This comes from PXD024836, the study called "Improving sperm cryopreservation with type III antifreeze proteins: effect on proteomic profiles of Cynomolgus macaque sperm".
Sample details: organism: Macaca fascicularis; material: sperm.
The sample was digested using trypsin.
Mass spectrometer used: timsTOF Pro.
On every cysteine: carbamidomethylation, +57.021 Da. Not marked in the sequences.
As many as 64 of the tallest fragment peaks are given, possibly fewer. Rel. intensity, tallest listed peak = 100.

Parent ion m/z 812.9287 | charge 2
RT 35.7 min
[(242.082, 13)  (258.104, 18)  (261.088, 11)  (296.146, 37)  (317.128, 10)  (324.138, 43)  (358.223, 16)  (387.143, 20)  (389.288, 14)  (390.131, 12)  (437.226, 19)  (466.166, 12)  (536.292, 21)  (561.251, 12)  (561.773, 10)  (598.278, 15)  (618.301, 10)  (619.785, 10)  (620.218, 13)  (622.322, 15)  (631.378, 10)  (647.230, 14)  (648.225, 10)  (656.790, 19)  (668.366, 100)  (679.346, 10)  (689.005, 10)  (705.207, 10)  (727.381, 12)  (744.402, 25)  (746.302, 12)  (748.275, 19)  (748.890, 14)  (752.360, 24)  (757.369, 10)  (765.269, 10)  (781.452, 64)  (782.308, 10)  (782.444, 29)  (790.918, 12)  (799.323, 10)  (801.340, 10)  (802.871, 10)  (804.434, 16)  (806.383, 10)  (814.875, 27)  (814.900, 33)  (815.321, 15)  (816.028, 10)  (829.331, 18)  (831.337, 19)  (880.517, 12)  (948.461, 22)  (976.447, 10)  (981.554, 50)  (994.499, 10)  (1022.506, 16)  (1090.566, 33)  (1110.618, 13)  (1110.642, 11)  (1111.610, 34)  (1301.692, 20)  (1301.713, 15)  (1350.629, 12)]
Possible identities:
* HWLVTDIEGADLKK (0.99)
Calculated mass: 1623.8621 Da
Precursor mass error: -11.8 ppm
Matched intensity: 20%
Cleavages seen: 8 of 13
Observed mass: 1623.843 Da
Order not shown by the fragments: T5-D6, I7-E8, G9-A10, D11-L12
Peak identities: {"631.38": "y6", "1301.71": "y12", "744.40": "y13 2+", "324.14": "b2", "437.23": "b3", "536.29": "b4", "752.36": "b6", "994.50": "b8", "561.77": "b10 2+", "1350.63": "b12", "296.15": "a2", "804.43": "precursor-NH3 2+"}